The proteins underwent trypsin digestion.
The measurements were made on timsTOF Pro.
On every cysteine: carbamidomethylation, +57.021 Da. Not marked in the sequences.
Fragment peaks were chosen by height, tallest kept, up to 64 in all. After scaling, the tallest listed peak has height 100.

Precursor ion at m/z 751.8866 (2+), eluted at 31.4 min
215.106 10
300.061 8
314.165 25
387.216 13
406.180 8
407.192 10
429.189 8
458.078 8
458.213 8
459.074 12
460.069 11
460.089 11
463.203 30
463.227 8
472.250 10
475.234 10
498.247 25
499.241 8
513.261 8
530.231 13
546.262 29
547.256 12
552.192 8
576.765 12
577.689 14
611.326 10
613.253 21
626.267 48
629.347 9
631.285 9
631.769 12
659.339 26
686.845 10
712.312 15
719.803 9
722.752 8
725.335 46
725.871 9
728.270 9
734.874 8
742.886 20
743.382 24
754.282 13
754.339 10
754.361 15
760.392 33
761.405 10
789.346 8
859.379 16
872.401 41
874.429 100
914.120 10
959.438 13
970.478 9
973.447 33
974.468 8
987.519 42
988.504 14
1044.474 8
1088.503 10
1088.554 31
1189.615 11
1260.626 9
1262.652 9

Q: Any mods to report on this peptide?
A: No, none to report.

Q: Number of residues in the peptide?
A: 14 residues.

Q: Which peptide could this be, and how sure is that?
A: IEATTLNTLADANR, probability 99%

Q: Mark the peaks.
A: 314.165 is b3; 475.234 is y4; 498.247 is b5-H2O; 546.262 is y5; 611.326 is b6-H2O; 629.347 is b6; 659.339 is y6; 686.845 is y13-NH3^2; 742.886 is p-H2O^2; 743.382 is b7; 760.392 is y7; 874.429 is y8; 970.478 is y9-NH3; 987.519 is y9; 1088.554 is y10; 1189.615 is y11; 1260.626 is y12